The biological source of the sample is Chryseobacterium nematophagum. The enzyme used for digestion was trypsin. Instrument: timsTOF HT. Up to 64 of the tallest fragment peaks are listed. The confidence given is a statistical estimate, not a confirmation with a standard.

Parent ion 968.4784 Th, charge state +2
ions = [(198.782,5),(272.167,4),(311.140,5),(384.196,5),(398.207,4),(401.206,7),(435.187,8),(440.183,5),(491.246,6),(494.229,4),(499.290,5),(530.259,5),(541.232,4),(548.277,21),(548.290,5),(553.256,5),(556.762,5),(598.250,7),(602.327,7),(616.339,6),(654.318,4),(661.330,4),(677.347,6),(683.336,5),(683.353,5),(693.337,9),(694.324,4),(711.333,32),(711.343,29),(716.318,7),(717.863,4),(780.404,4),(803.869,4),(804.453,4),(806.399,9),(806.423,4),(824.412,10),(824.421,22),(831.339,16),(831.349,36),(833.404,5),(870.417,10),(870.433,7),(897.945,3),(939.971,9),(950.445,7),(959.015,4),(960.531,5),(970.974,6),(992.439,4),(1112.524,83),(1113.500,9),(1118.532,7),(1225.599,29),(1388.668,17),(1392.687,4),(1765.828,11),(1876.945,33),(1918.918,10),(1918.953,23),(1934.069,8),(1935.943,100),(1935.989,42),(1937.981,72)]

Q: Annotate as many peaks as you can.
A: 716.318 (y6), 831.349 (y7 +D), 1112.524 (y10 +PAI), 556.762 (y10++), 1225.599 (y11 +L), 1388.668 (y12 +Y), 1765.828 (y15 +TEF), 939.971 (y16++ +I), 401.206 (b4), 548.277 (b5 +F), 711.333 (b6 +Y), 824.421 (b7 +L), 530.259 (b5-H2O), 693.337 (b6-H2O), 806.399 (b7-H2O), 683.336 (a6), 1935.943 (prec), 440.183 (EFY internal), 541.232 (TEFY internal)

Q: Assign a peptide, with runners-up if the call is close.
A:
  GITEFYLPAIDSESHEK (confident, 99%)

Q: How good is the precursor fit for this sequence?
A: theoretical_mz=968.4704; error=+8.3 ppm.

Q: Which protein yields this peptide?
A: TatD family deoxyribonuclease (D1632_14710, A0A3M7L7U0), residues 28 to 44.

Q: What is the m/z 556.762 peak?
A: The peak at m/z 556.762 belongs to y10++, i.e. the last 10 residues (PAIDSESHEK), charge 2+.

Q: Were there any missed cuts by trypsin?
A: No, none.